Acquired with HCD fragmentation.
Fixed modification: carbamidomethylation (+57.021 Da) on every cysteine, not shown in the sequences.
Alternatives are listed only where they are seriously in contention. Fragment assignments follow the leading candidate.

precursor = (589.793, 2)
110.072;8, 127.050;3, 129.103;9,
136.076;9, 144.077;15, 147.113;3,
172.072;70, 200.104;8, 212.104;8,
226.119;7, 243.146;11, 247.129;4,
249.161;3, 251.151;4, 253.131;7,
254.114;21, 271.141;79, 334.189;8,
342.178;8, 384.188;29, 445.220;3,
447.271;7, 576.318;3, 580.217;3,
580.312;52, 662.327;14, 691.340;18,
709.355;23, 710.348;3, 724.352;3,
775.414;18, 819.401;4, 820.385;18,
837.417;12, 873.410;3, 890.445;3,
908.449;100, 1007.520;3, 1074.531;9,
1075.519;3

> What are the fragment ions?
y2 +LD = 247.129; y3 +H = 384.188; y5 +PV = 580.312; y6 +E = 709.355; y7 +Q = 837.417; y8 +A = 908.449; y9 +V = 1007.520; b2 +NG = 172.072; b3 +V = 271.141; b4 +A = 342.178; y6-H2O = 691.340; y7-H2O = 819.401; y7-NH3 = 820.385; y8-H2O = 890.445; b3-H2O = 253.131; b3-NH3 = 254.114; a2 = 144.077; a3 = 243.146; internal AQ = 200.104; internal HL = 251.151; internal PVH = 334.189; internal PVHL = 447.271; Imm-H = 110.072

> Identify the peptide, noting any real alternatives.
#1 NGVAQEPVHLD (prob. 0.99)